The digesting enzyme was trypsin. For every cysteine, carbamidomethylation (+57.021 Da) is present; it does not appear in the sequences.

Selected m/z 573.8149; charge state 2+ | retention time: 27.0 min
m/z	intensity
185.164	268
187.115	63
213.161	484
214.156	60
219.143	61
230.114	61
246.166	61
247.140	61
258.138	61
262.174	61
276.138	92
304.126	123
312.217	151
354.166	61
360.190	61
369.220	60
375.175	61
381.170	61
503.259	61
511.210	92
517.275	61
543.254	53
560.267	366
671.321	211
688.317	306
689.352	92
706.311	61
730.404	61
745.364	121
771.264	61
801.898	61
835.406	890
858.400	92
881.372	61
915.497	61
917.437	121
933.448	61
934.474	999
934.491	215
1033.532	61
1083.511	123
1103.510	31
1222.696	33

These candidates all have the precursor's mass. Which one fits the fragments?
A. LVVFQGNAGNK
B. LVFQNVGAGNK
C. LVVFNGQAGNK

The peptide is LVVFQGNAGNK (A). Count the b and y ions that match: 9 for A, 4 for B and 7 for C.

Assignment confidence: very high, 99%
Fragment matches:
* 934.474 = y9+
* 835.406 = y8+
* 213.161 = b2+
* 560.267 = y6+
* 688.317 = y7+
* 185.164 = a2+
* 671.321 = y7-NH3+
* 312.217 = b3+
* 917.437 = y9-NH3+
* 276.138 = internal-FQ
* 247.140 = internal-VF
* 503.259 = y5+
* 517.275 = y10++
* 1033.532 = y10+
* 543.254 = y6-NH3+